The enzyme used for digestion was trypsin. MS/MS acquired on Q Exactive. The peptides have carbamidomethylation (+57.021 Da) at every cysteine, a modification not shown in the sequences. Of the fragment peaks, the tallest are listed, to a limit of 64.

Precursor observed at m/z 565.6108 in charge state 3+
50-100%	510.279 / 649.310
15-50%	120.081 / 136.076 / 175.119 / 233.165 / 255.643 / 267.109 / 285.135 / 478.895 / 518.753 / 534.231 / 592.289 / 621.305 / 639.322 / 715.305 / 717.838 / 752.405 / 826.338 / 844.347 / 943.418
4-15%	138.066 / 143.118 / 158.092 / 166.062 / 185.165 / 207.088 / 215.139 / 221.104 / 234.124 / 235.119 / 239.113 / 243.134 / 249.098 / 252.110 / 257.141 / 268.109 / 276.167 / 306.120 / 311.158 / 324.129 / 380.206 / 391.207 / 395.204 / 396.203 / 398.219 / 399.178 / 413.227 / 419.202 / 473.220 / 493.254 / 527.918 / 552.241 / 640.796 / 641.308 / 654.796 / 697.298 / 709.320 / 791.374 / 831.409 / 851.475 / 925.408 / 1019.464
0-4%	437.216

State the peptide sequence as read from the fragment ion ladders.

In neutral form, the 3+ precursor at m/z 565.6108 has a mass of 1693.811 Da.

y-ion ladder, read starting at the C-terminus, from H2O plus a proton (19.018):
y1 175.119: +156.101 = R
y2 276.167: +101.048 = T
y3 413.227: +137.060 = H
y4 510.279: +97.052 = P
y5 639.322: +129.043 = E
y6 752.405: +113.083 = L/I
y7 851.475: +99.070 = V
Going from the last y ion to the whole peptide (MH+): 843.34 = an open gap

b ions, from the N-terminus, starting at a proton (1.007):
b2 267.109: +266.102 = a gap consistent with E + H
b3 324.129: +57.020 = G
b4 437.216: +113.087 = L/I
b5 552.241: +115.025 = D
b6 715.305: +163.064 = Y
b7 844.347: +129.042 = E
b8 943.418: +99.071 = V

What the steps support is (266.102 Da)GLDYEVLEPHTR; they leave the rest open. Leu and Ile weigh the same, so both are written L.

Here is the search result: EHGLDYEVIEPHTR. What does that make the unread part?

266.102: EH, 266.102 by calculation
Total: 1693.806 Da calculated, 1693.811 Da from the precursor.

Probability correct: 99%
Peak assignments: 175.119: y1, 276.167: y2, 413.227: y3, 510.279: y4, 255.643: y4²⁺, 639.322: y5, 752.405: y6, 851.475: y7, 267.109: b2, 324.129: b3, 437.216: b4, 552.241: b5, 715.305: b6, 844.347: b7, 943.418: b8, 158.092: y1-NH3, 396.203: y3-NH3, 493.254: y4-NH3, 311.158: y5-H2O²⁺, 249.098: b2-H2O, 306.120: b3-H2O, 419.202: b4-H2O, 534.231: b5-H2O, 697.298: b6-H2O, 826.338: b7-H2O, 925.408: b8-H2O, 239.113: a2, 215.139: internal IE-CO, 235.119: internal PH, 243.134: internal IE, 136.076: imm. Y